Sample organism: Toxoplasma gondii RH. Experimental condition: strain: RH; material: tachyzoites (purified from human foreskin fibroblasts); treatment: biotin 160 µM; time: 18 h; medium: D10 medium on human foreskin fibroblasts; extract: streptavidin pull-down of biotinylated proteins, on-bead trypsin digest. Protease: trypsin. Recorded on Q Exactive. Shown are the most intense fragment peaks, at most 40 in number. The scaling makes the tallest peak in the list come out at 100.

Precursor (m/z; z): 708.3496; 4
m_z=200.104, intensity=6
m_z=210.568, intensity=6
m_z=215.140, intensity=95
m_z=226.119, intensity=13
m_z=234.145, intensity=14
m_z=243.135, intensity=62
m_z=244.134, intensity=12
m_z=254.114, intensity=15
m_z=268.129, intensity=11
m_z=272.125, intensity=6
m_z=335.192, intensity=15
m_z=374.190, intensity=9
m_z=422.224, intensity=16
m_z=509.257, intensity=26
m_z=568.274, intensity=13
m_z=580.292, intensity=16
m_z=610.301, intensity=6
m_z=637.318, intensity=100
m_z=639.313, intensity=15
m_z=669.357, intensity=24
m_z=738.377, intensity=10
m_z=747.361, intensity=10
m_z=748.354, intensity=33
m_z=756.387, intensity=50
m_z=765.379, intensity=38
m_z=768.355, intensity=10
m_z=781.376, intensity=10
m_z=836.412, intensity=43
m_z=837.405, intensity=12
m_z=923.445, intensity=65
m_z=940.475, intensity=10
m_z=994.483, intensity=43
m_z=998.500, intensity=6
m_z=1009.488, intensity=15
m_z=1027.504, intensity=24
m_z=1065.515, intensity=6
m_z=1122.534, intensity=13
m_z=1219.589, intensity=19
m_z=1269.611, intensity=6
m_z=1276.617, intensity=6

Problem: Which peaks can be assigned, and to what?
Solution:
234.145 y2
335.192 y3
422.224 y4
509.257 y5
580.292 y6
637.318 y7
765.379 y8
836.412 y9
923.445 y10
994.483 y11
1065.515 y12
1122.534 y13
1219.589 y14
610.301 y14++
1276.617 y15
781.376 y18++
243.135 b2
747.361 y8-H2O
748.354 y8-NH3
374.190 y8-H2O++
215.140 a2
200.104 internal AQ
226.119 internal PGA
254.114 internal SPS-H2O
272.125 internal SPS

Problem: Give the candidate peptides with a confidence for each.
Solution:
1. LEPSAKGEVSPSSPSTGPGAASAQGASSTSK - 99%

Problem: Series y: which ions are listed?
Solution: y2, y3, y4, y5, y6, y7, y8, y9, y10, y11, y12, y13, y14, y15 and y18.

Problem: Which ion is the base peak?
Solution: The peak at m/z 637.318 belongs to y7, i.e. the last 7 residues (GASSTSK), charge 1+.